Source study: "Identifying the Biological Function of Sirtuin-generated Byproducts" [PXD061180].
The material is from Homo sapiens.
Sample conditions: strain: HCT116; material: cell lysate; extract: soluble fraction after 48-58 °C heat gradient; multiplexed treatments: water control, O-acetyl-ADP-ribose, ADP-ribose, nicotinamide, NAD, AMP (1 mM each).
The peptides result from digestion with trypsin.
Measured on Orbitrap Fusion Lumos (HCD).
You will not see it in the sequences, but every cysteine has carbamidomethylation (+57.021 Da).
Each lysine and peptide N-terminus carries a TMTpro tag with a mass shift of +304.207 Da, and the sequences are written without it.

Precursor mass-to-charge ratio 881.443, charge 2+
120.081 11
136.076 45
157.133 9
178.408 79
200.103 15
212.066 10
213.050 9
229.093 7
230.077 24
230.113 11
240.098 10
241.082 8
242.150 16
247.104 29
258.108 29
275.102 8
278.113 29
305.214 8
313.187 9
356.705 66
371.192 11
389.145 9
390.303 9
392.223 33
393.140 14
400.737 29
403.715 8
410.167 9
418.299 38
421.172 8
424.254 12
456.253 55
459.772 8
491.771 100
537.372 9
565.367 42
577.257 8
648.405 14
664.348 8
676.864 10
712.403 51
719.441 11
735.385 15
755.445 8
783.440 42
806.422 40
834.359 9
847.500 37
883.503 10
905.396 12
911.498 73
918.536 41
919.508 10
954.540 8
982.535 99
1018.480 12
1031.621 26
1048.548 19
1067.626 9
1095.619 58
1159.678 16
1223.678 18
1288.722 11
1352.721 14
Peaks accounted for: 247.10: y2 +NN | 410.17: y3 +Y | 418.30: b1 +L | 565.37: b2 +F | 712.40: b3 +M[Oxidation] | 783.44: b4 +A | 911.50: b5 +Q | 982.54: b6 +A | 1095.62: b7 +L | 1223.68: b8 +Q | 1352.72: b9 +E | 229.09: y2-H2O | 230.08: y2-NH3 | 393.14: y3-NH3 | 834.36: y7-NH3 | 648.41: b3-CH4SO | 719.44: b4-CH4SO | 847.50: b5-CH4SO | 918.54: b6-CH4SO | 1031.62: b7-CH4SO | 1159.68: b8-CH4SO | 1288.72: b9-CH4SO | 390.30: a1 | 537.37: a2 | 755.45: a4 | 883.50: a5 | 954.54: a6 | 1067.63: a7 | 313.19: internal-QAL | 371.19: internal-LQE | 421.17: internal-QEY | 120.08: Imm-F | 136.08: Imm-Y | 305.21: cleaved tag
Interpretation: LFM[Oxidation]AQALQEYNN
Confidence: very high
Elemental formula: C72[13C]7H121N17[15N]2O24S
Monoisotopic mass: 1760.8728 Da
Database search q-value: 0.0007
From protein: Eukaryotic translation initiation factor 3 subunit H (EIF3H, O15372)
Residues: 341-352
Taxon: Homo sapiens
Order not shown by the fragments: none